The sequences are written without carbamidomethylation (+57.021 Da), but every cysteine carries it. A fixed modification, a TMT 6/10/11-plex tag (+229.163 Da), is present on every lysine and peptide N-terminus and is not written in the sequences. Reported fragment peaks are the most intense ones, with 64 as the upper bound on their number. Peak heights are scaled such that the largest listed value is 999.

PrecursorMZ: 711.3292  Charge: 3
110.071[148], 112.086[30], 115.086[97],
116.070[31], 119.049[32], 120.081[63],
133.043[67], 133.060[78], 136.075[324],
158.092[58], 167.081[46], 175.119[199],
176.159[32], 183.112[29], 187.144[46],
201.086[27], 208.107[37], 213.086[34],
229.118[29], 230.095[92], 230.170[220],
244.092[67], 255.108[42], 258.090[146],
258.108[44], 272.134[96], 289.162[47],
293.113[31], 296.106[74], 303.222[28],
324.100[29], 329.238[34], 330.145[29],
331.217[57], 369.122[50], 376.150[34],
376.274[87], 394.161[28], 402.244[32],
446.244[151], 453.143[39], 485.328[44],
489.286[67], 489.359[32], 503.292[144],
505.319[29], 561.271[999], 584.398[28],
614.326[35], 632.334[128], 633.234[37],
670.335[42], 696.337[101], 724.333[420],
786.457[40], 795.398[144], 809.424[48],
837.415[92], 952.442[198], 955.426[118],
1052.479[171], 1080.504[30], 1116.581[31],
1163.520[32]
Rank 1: TDDYLDQPCYETINR, probability 0.99
Modifications: only the fixed ones
Molecular formula: C88[13C]4H139N22[15N]O33S
Monoisotopic mass: 2130.9731 Da
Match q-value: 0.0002
Protein: Rab GDP dissociation inhibitor beta (GDI2, P50395)
Location: 194-208
Protein's organism: Homo sapiens
Measured neutral mass: 2130.966 Da
Residues the ladder does not order: none
Ion assignments:
110.071[148] "?", 112.086[30] "immonium R-NH3", 115.086[97] "?",
116.070[31] "?", 119.049[32] "?", 120.081[63] "?",
133.043[67] "immonium C(cam)", 133.060[78] "?", 136.075[324] "immonium Y",
158.092[58] "y1-NH3", 167.081[46] "?", 175.119[199] "y1",
176.159[32] "?", 183.112[29] "?", 187.144[46] "?",
201.086[27] "?", 208.107[37] "?", 213.086[34] "?",
229.118[29] "internal LD", 230.095[92] "internal PC-CO", 230.170[220] "intact tag",
244.092[67] "internal DQ", 255.108[42] "?", 258.090[146] "internal PC",
258.108[44] "?", 272.134[96] "y2-NH3", 289.162[47] "y2",
293.113[31] "internal YE", 296.106[74] "internal CY-CO", 303.222[28] "a1",
324.100[29] "internal CY", 329.238[34] "?", 330.145[29] "?",
331.217[57] "b1", 369.122[50] "?", 376.150[34] "internal YET-H2O",
376.274[87] "?", 394.161[28] "internal YET", 402.244[32] "y3",
446.244[151] "b2", 453.143[39] "internal CYE", 485.328[44] "?",
489.286[67] "?", 489.359[32] "?", 503.292[144] "y4",
505.319[29] "?", 561.271[999] "b3", 584.398[28] "?",
614.326[35] "y5-H2O", 632.334[128] "y5", 633.234[37] "?",
670.335[42] "?", 696.337[101] "a4", 724.333[420] "b4",
786.457[40] "?", 795.398[144] "y6", 809.424[48] "a5",
837.415[92] "b5", 952.442[198] "b6", 955.426[118] "y7",
1052.479[171] "y8", 1080.504[30] "b7", 1116.581[31] "?",
1163.520[32] "y9-NH3"

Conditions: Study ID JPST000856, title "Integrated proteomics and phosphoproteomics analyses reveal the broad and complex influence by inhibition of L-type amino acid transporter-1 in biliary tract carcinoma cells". The sample comes from Homo sapiens. Experimental condition: strain: KKU-100; material: biliary tract cancer cells; extract: whole proteome. Enzymatic digestion was performed using trypsin. Acquisition was done on Q Exactive.